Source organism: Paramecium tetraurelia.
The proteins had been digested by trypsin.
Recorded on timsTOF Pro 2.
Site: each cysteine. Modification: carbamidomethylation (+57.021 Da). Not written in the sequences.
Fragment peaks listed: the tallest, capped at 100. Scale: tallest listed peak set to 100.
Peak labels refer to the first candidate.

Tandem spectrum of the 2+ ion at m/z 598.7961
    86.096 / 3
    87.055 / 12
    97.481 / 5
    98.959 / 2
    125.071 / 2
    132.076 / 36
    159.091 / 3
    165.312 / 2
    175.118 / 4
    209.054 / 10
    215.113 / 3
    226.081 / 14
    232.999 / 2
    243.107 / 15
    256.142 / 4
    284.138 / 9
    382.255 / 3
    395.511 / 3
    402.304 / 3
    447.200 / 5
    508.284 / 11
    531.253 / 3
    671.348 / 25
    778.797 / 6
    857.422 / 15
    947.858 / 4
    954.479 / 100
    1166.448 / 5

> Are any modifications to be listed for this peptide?
No, none to report.

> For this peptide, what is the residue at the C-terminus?
It is arginine (R).

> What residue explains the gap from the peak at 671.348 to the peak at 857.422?
Measured gap 186.074 versus residue mass 186.079: a match to tryptophan (W).

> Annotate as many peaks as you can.
| m/z | ion |
|---|---|
| 87.06 | a1 |
| 159.09 | immonium W |
| 175.12 | y1 |
| 215.11 | a2 |
| 226.08 | b2-NH3 |
| 243.11 | b2 |
| 256.14 | int PW-CO |
| 284.14 | int PW |
| 447.20 | int PWY |
| 508.28 | y4 |
| 671.35 | y5 |
| 857.42 | y6 |
| 954.48 | y7 |

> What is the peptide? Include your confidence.
#1 NQPWYFVSR, high

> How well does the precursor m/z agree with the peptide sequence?
Error in ppm: +0.2 (calculated m/z 598.7960).

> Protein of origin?
LamG-like jellyroll fold domain-containing protein (GSPATT00002468001, A0DH22), residues 238 to 246 (shared; other genes: 4).